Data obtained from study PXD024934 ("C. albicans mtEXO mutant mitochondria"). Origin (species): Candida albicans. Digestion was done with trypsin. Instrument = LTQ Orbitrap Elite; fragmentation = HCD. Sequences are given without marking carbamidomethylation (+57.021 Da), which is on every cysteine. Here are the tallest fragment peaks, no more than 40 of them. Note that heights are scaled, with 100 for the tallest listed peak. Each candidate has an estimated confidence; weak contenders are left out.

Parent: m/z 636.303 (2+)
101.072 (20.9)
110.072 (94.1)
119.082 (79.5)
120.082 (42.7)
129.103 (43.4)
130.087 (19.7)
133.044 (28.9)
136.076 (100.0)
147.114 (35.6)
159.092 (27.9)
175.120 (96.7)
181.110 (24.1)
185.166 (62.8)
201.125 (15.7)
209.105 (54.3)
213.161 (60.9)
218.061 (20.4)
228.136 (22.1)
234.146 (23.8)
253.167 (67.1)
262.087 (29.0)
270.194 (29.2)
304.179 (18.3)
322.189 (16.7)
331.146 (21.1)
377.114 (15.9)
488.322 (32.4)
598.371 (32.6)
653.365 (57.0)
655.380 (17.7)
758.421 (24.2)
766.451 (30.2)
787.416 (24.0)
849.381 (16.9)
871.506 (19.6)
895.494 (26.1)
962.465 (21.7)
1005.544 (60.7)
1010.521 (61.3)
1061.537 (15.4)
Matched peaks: {"immonium Y": 136.076, "y1": 175.120, "y8": 1010.521, "y5": 653.365, "y6": 766.451, "y2-H2O": 270.194, "b2": 262.087, "immonium C(cam)": 133.044, "y7": 895.494, "b3": 377.114}
Peptide call: TCDEITTYLR (99%)
Calculated monoisotopic mass: 1270.5864 Da | Bond coverage: 5 of 9 | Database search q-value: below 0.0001 | Organism: Candida albicans | Neutral mass: 1270.591 Da